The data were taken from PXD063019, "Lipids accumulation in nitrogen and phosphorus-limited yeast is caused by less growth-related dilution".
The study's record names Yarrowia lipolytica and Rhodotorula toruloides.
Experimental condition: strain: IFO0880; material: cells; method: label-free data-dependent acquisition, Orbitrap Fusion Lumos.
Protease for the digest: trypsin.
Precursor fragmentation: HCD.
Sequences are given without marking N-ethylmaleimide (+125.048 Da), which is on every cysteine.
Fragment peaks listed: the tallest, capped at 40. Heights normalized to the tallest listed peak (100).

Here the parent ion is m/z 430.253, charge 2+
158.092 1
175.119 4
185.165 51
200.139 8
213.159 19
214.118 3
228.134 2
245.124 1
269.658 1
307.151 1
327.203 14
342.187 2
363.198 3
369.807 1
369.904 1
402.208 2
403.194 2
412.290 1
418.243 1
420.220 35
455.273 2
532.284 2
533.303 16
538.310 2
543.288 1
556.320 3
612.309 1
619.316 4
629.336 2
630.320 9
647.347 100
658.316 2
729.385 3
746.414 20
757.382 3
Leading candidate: IVNIGTSR
Confidence in the match: 0.99
Alternatives: none found
Elemental formula: C36H66N12O12; Monoisotopic mass: 858.4923 Da; Explained intensity: 91%; Backbone bonds with an ion: 6 of 7; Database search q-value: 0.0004; Stretches of unproven order: T6-S7
Explained peaks: y(1)-NH3 = 158.092; y(1) = 175.119; a(2) = 185.165; internal NI-CO = 200.139; b(2) = 213.159; internal VN = 214.118; internal NI = 228.134; y(2)-NH3 = 245.124; b(3) = 327.203; y(3) = 363.198; y(4)-H2O = 402.208; y(4)-NH3 = 403.194; y(4) = 420.220; y(5) = 533.303; y(6)-H2O = 629.336; y(6)-NH3 = 630.320; y(6) = 647.347; y(7)-NH3 = 729.385; y(7) = 746.414
Likely also present: RANITISNSVGR (3+, m/z 429.91): b(3) = 342.187; y(4) = 418.243; b(4) = 455.273; y(5) = 532.284; b(5) = 556.320; y(6) = 619.316